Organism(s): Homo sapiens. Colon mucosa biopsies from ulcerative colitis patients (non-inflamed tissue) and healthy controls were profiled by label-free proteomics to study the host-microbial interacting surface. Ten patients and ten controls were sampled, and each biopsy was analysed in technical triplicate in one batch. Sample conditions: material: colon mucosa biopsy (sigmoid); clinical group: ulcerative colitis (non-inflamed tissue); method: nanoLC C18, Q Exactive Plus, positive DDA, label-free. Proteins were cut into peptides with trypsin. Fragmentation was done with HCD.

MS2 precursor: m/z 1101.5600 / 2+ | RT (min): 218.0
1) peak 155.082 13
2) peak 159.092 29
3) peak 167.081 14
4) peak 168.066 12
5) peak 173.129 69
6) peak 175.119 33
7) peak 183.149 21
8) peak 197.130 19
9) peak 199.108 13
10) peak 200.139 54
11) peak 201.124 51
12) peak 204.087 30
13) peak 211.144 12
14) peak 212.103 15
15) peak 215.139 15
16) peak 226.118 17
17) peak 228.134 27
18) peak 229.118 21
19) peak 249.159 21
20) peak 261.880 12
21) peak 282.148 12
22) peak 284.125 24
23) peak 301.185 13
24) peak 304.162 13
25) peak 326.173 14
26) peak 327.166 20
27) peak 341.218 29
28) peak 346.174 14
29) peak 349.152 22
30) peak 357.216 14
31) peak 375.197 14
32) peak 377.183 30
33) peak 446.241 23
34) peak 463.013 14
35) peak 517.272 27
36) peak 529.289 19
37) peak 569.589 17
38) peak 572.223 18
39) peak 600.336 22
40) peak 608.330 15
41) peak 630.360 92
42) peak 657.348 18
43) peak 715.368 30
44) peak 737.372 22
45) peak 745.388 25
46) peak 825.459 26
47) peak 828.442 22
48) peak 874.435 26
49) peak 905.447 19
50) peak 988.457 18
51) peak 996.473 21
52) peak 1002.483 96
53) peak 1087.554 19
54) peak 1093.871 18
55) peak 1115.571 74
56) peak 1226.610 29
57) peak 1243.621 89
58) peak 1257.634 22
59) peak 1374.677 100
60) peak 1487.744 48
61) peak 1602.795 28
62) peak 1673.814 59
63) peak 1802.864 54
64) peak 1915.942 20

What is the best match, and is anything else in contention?
AKSLEADLMQLQEDLAAAER, very high

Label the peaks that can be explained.
175.119 is y(1), 304.162 is y(2), 375.197 is y(3), 446.241 is y(4), 517.272 is y(5), 630.360 is y(6), 745.388 is y(7), 874.435 is y(8), 1002.483 is y(9), 1115.571 is y(10), 1243.621 is y(11), 1374.677 is y(12), 1487.744 is y(13), 1602.795 is y(14), 1673.814 is y(15), 1802.864 is y(16), 1915.942 is y(17), 200.139 is b(2), 529.289 is b(5), 600.336 is b(6), 715.368 is b(7), 828.442 is b(8), 1087.554 is b(10), 1226.610 is y(11)-NH3, 905.447 is b(17)-H2O^2+, 173.129 is int(SL-CO), 201.124 is int(SL), 229.118 is int(DL)

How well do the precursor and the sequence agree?
m/z (calc) = 1101.5572; error = +2.6 ppm.

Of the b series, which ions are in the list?
b2, b5, b6, b7, b8 and b10.

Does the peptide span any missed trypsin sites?
1, C-terminal to K2.